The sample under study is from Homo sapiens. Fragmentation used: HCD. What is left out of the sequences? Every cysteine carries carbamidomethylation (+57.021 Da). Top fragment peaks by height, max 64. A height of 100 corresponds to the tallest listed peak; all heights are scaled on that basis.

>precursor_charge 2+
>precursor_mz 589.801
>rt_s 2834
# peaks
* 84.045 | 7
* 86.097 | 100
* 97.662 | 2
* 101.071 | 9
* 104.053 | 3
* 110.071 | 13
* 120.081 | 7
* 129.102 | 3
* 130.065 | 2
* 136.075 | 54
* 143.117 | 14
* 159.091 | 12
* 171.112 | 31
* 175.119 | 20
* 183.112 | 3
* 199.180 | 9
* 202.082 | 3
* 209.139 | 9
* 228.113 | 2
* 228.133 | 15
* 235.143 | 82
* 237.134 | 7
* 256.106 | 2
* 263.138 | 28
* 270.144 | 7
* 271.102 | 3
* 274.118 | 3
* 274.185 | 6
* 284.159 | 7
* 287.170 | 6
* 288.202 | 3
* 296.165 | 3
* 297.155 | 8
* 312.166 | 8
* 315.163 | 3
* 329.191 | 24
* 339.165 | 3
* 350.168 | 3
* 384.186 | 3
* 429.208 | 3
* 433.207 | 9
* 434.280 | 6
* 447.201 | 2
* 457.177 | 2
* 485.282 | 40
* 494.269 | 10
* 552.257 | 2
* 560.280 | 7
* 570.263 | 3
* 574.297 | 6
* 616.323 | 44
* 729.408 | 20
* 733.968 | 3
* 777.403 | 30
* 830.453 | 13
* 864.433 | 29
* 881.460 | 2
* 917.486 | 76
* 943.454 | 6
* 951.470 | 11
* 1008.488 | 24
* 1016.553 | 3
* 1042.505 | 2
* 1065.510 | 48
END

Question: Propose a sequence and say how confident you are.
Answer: LGGSSWPGYVR
Match confidence: 99%

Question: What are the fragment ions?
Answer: 175.119 [y1], 274.185 [y2], 494.269 [y4], 296.165 [y5++], 777.403 [y6], 864.433 [y7], 951.470 [y8], 1008.488 [y9], 1065.510 [y10], 171.112 [b2], 228.133 [b3], 315.163 [b4], 574.297 [y5-NH3], 297.155 [b4-H2O], 384.186 [b5-H2O], 570.263 [b6-H2O], 143.117 [a2], 287.170 [a4], 202.082 [int GGS], 256.106 [int SW-H2O], 274.118 [int SW], 86.097 [immonium L/I], 136.075 [immonium Y], 159.091 [immonium W]
Further peaks fit a co-eluting peptide: YVSTLMGVPGR, 2+, precursor 590.31. Ions: 263.138 [b2], 329.191 [y3], 350.168 [b3], 485.282 [y5], 616.323 [y6], 729.408 [y7], 830.453 [y8], 917.486 [y9], 1016.553 [y10]